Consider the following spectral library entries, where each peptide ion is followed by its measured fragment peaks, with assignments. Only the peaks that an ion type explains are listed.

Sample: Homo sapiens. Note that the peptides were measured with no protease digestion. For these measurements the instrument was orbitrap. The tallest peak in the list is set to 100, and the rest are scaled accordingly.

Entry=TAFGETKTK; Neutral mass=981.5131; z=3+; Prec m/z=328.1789
74.061 (44) y1^2
84.045 (17) E-18 immonium
84.081 (10) K-17 immonium
102.056 (5) E immonium
120.081 (100) F immonium
129.103 (22) y1-18
130.087 (4) y1-17
145.097 (57) a2
147.113 (5) y1
155.082 (5) b2-18
159.077 (3) int GE-28
173.093 (17) b2
177.102 (6) int FG-28
187.072 (4) int GE
191.118 (26) int AF-28
205.097 (9) int FG
219.113 (5) int AF
230.150 (12) y2-18
239.156 (3) y4^2
248.162 (4) y2
294.672 (2) y5-18^2
376.256 (4) y3
477.305 (16) y4
588.335 (4) y5-18
606.348 (11) y5
645.364 (14) y6-18
663.368 (81) y6
792.429 (5) y7-18
810.438 (30) y7
881.478 (5) y8
How sure: 99%